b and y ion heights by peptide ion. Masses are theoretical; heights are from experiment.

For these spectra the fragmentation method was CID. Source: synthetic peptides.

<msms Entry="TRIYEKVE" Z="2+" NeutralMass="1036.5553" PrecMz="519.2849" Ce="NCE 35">
<mz>148.060 247.129 258.156 332.177 371.240 375.224 390.711 396.224 445.758 468.761 504.266 534.303 663.346 667.330 780.414 791.441 890.509 936.515</mz>
<intensity>1 12 3 1 3 4 1 5 100 1 2 7 20 1 2 40 4 1</intensity>
<ion>"y1" "y2" "b2" "b5²⁺" "b3" "y3" "y6²⁺" "b6²⁺" "b7²⁺" "y7²⁺" "y4" "b4" "b5" "y5" "y6" "b6" "b7" "y7"</ion>
</msms>

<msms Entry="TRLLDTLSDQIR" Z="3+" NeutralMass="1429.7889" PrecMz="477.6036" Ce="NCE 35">
<mz>129.582 175.119 186.124 208.634 258.156 266.148 288.203 309.664 350.703 366.206 371.240 407.245 416.262 416.730 450.761 474.243 484.324 508.275 530.785 531.289 572.304 587.327 599.351 618.321 628.846 665.378 700.399 731.405 813.483 832.452 900.515 947.479 1015.542 1143.600</mz>
<intensity>1 6 1 1 1 1 9 23 10 8 2 59 13 13 31 1 3 7 1 23 14 2 15 100 17 1 20 3 13 1 1 1 1 1</intensity>
<ion>"b2²⁺" "y1" "b3²⁺" "y3²⁺" "b2" "y4²⁺" "y2" "y5²⁺" "b6²⁺" "y6²⁺" "b3" "b7²⁺" "y3" "y7²⁺" "b8²⁺" "y8²⁺" "b4" "b9²⁺" "y9²⁺" "y4" "b10²⁺" "y10²⁺" "b5" "y5" "b11²⁺" "y11²⁺" "b6" "y6" "b7" "y7" "b8" "y8" "b9" "b10"</ion>
</msms>

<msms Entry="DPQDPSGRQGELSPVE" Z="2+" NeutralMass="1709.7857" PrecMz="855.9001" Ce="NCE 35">
<mz>247.129 341.146 344.182 431.214 456.173 491.223 536.275 544.298 553.225 579.791 584.255 628.318 640.257 640.797 673.340 684.313 685.831 697.279 730.362 732.839 749.860 782.374 798.387 858.420 981.438 1014.521 1038.460 1071.543 1158.575 1167.503 1255.628 1280.587 1367.619 1370.655 1464.671 1498.713 1563.740</mz>
<intensity>1 4 45 28 28 1 1 4 2 1 1 8 5 5 1 18 2 3 5 13 12 98 30 1 9 3 3 6 2 18 58 57 100 15 1 1 1</intensity>
<ion>"y2" "b3" "y3" "y4" "b4" "b9²⁺" "y10²⁺" "y5" "b5" "y11²⁺" "b11²⁺" "y12²⁺" "b6" "b12²⁺" "y6" "b13²⁺" "y13²⁺" "b7" "y7" "b14²⁺" "y14²⁺" "b15²⁺" "y15²⁺" "y8" "b9" "y9" "b10" "y10" "y11" "b11" "y12" "b12" "b13" "y13" "b14" "y14" "b15"</ion>
</msms>

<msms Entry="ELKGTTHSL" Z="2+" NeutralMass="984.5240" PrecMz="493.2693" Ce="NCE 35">
<mz>132.102 219.134 229.124 243.134 265.153 279.648 308.158 315.676 356.193 371.229 372.206 384.206 427.722 428.748 457.241 529.298 558.288 615.310 630.346 743.405 767.405 854.437 856.489</mz>
<intensity>1 31 1 4 1 1 1 1 10 3 41 24 65 100 13 3 5 55 4 19 13 4 1</intensity>
<ion>"y1" "y2" "y4²⁺" "b2" "b5²⁺" "y5²⁺" "y6²⁺" "b6²⁺" "y3" "b3" "y7²⁺" "b7²⁺" "b8²⁺" "y8²⁺" "y4" "b5" "y5" "y6" "b6" "y7" "b7" "b8" "y8"</ion>
</msms>

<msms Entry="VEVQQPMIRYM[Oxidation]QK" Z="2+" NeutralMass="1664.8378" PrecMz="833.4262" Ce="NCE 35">
<mz>275.171 328.187 422.207 456.245 493.252 541.295 541.778 584.304 585.270 605.807 622.826 669.836 681.357 696.344 719.371 741.371 760.373 783.892 812.397 854.455 925.481 985.496 1081.582 1082.549 1210.607 1244.646 1338.666 1391.681 1437.734 1519.740</mz>
<intensity>1 4 3 5 1 3 3 17 9 3 1 9 1 4 59 27 5 13 12 6 9 3 11 100 18 5 3 8 1 4</intensity>
<ion>"y2" "b3" "y3" "b4" "y7²⁺" "b9²⁺" "y8²⁺" "b5" "y4" "y9²⁺" "b10²⁺" "y10²⁺" "b6" "b11²⁺" "y11²⁺" "y5" "b12²⁺" "y12²⁺" "b7" "y6" "b8" "y7" "b9" "y8" "y9" "b10" "y10" "b11" "y11" "b12"</ion>
</msms>

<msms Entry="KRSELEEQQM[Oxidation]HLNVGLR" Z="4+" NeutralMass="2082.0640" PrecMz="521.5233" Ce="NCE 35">
<mz>167.764 173.116 175.119 222.650 248.473 251.143 270.164 279.672 285.203 288.203 307.685 319.176 334.173 336.214 345.224 361.862 372.206 372.235 404.549 404.743 425.871 436.727 444.293 447.563 471.558 478.261 490.577 501.278 509.252 528.272 542.290 547.267 558.336 564.786 571.286 580.290 599.297 606.319 614.362 652.330 670.841 671.420 706.833 735.362 743.405 763.375 791.904 808.479 820.396 856.425 869.931 872.447 898.441 899.941 955.514 977.992 1000.506 1083.573 1211.631</mz>
<intensity>1 1 5 1 1 1 1 1 7 3 5 1 1 4 17 1 12 12 14 14 2 18 11 5 11 23 4 100 19 1 10 7 35 9 6 4 5 13 8 11 47 47 20 11 7 1 2 4 2 1 1 3 2 1 1 1 1 1 1</intensity>
<ion>"b4³⁺" "y3²⁺" "y1" "y4²⁺" "b6³⁺" "b4²⁺" "y7³⁺" "y5²⁺" "b2" "y2" "b5²⁺" "y8³⁺" "b8³⁺" "y6²⁺" "y3" "y9³⁺" "b6²⁺" "b3" "y10³⁺" "y7²⁺" "b10³⁺" "b7²⁺" "y4" "y11³⁺" "b11³⁺" "y8²⁺" "y12³⁺" "b4" "b12³⁺" "y13³⁺" "y9²⁺" "b13³⁺" "y5" "b9²⁺" "y14³⁺" "b14³⁺" "b15³⁺" "y10²⁺" "b5" "y16³⁺" "y11²⁺" "y6" "b11²⁺" "y12²⁺" "b6" "b12²⁺" "y13²⁺" "y7" "b13²⁺" "y14²⁺" "b14²⁺" "b7" "b15²⁺" "y15²⁺" "y8" "y16²⁺" "b8" "y9" "y10"</ion>
</msms>

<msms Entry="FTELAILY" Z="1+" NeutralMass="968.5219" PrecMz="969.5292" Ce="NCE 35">
<mz>295.165 378.166 408.249 479.286 491.250 562.287 592.370 675.371 721.413 788.455 822.461</mz>
<intensity>1 2 1 1 3 19 1 87 1 100 1</intensity>
<ion>"y2" "b3" "y3" "y4" "b4" "b5" "y5" "b6" "y6" "b7" "y7"</ion>
</msms>

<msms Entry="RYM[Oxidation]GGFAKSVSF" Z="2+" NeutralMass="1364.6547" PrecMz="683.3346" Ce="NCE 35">
<mz>253.118 320.172 352.187 364.663 393.213 400.181 439.219 464.229 467.207 507.745 523.752 524.229 557.279 567.314 581.250 600.795 638.351 728.318 785.419 799.356 842.441 899.462 927.451 1014.483 1046.498 1113.551 1200.583 1209.561</mz>
<intensity>20 3 2 1 1 2 5 10 22 48 1 7 72 14 8 32 8 34 1 100 1 2 58 11 3 6 1 2</intensity>
<ion>"y2" "b2" "y3" "b6²⁺" "y7²⁺" "b7²⁺" "y4" "b8²⁺" "b3" "b9²⁺" "y10²⁺" "b4" "b10²⁺" "y5" "b5" "b11²⁺" "y6" "b6" "y7" "b7" "y8" "y9" "b8" "b9" "y10" "b10" "b11" "y11"</ion>
</msms>

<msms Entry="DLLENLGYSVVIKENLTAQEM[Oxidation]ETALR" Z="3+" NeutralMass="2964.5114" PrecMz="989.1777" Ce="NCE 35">
<mz>288.203 295.169 342.202 359.240 433.208 460.288 471.245 497.237 532.756 583.280 585.288 589.330 639.822 696.843 698.372 736.366 755.393 761.364 787.427 825.412 844.449 865.408 881.954 900.991 918.457 931.488 951.515 993.467 1005.489 1024.538 1051.062 1064.504 1104.557 1106.070 1115.584 1134.581 1165.552 1189.101 1191.123 1203.626 1248.144 1253.623 1278.636 1304.147 1312.665 1316.710 1339.665 1369.208 1392.679 1396.207 1425.750 1444.805 1521.721 1573.847 1649.816 1687.890 1762.900 1800.974 1861.969 1902.022 1973.059</mz>
<intensity>3 1 4 5 1 7 4 3 3 6 5 5 4 3 18 13 5 3 4 35 5 25 10 39 10 27 27 3 2 37 3 30 5 14 9 100 36 3 14 6 41 9 7 11 34 11 4 9 5 16 1 1 2 2 1 2 1 3 1 1 1</intensity>
<ion>"y2" "y5²⁺" "b3" "y3" "y7²⁺" "y4" "b4" "y8²⁺" "y9²⁺" "y10²⁺" "b5" "y5" "y11²⁺" "y12²⁺" "b6" "y6" "b7" "y13²⁺" "b14²⁺" "y14²⁺" "b15²⁺" "y7" "y15²⁺" "b16²⁺" "b8" "y16²⁺" "b17²⁺" "y8" "b9" "y18²⁺" "b19²⁺" "y9" "b10" "y19²⁺" "b20²⁺" "y20²⁺" "y10" "b21²⁺" "y21²⁺" "b11" "y22²⁺" "b22²⁺" "y11" "b23²⁺" "y23²⁺" "b12" "b24²⁺" "y24²⁺" "y12" "b25²⁺" "y25²⁺" "b13" "y13" "b14" "y14" "b15" "y15" "b16" "y16" "b17" "b18"</ion>
</msms>

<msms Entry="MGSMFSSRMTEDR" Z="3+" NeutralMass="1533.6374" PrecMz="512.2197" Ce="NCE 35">
<mz>145.577 175.119 189.069 210.098 260.622 276.101 290.146 326.142 404.193 407.142 419.188 442.691 447.709 491.225 508.212 520.236 554.210 558.735 564.759 623.257 630.279 641.242 651.277 673.795 680.770 702.306 728.274 807.378 884.375 894.410 981.442 1015.416 1116.464</mz>
<intensity>1 4 3 1 1 5 3 1 2 3 4 3 4 31 1 2 2 2 21 2 11 1 7 24 3 100 1 1 1 2 1 1 1</intensity>
<ion>"y2²⁺" "y1" "b2" "y3²⁺" "y4²⁺" "b3" "y2" "y5²⁺" "y6²⁺" "b4" "y3" "b8²⁺" "y7²⁺" "y8²⁺" "b9²⁺" "y4" "b5" "b10²⁺" "y9²⁺" "b11²⁺" "y10²⁺" "b6" "y5" "y11²⁺" "b12²⁺" "y12²⁺" "b7" "y6" "b8" "y7" "y8" "b9" "b10"</ion>
</msms>

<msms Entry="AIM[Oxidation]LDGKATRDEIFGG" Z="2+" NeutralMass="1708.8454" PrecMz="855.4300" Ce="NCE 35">
<mz>280.129 332.164 393.213 408.718 445.248 459.242 483.238 522.256 537.292 547.285 560.275 575.796 594.806 617.296 633.310 637.283 659.327 689.852 715.869 745.391 763.369 789.403 793.384 816.428 817.914 819.911 894.432 917.476 965.469 1073.577 1093.564 1150.585 1188.604 1265.612 1317.647 1378.696 1430.731 1525.732 1577.799</mz>
<intensity>5 28 2 1 6 1 1 6 4 1 25 5 16 6 4 5 36 9 77 7 48 82 17 15 33 6 32 5 69 9 11 100 23 27 9 18 10 3 1</intensity>
<ion>"y3" "b3" "y4" "b8²⁺" "b4" "b9²⁺" "y9²⁺" "y5" "b10²⁺" "y10²⁺" "b5" "y11²⁺" "b11²⁺" "b6" "y12²⁺" "y6" "b12²⁺" "y13²⁺" "b13²⁺" "b7" "y14²⁺" "b14²⁺" "y7" "b8" "b15²⁺" "y15²⁺" "y8" "b9" "y9" "b10" "y10" "y11" "b11" "y12" "b12" "y13" "b13" "y14" "b14"</ion>
</msms>

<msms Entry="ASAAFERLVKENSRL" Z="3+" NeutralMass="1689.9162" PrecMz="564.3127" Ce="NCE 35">
<mz>159.076 230.114 245.143 288.203 301.151 309.664 367.185 373.711 375.235 423.246 423.727 448.219 473.261 479.788 489.278 537.309 557.838 577.262 601.830 618.321 622.359 658.852 695.894 702.367 731.412 733.363 746.416 766.931 780.418 810.447 845.484 846.447 945.515 958.568 1073.610 1114.669 1202.653 1403.728</mz>
<intensity>1 3 1 1 3 1 2 10 3 6 6 1 1 1 11 1 8 1 7 26 13 1 45 1 73 3 22 100 1 27 2 8 12 1 1 1 1 1</intensity>
<ion>"b2" "b3" "y4²⁺" "y2" "b4" "y5²⁺" "b7²⁺" "y6²⁺" "y3" "y7²⁺" "b8²⁺" "b5" "b9²⁺" "y8²⁺" "y4" "b10²⁺" "y9²⁺" "b6" "b11²⁺" "y5" "y10²⁺" "b12²⁺" "y11²⁺" "b13²⁺" "y12²⁺" "b7" "y6" "y13²⁺" "b14²⁺" "y14²⁺" "y7" "b8" "b9" "y8" "b10" "y9" "b11" "b13"</ion>
</msms>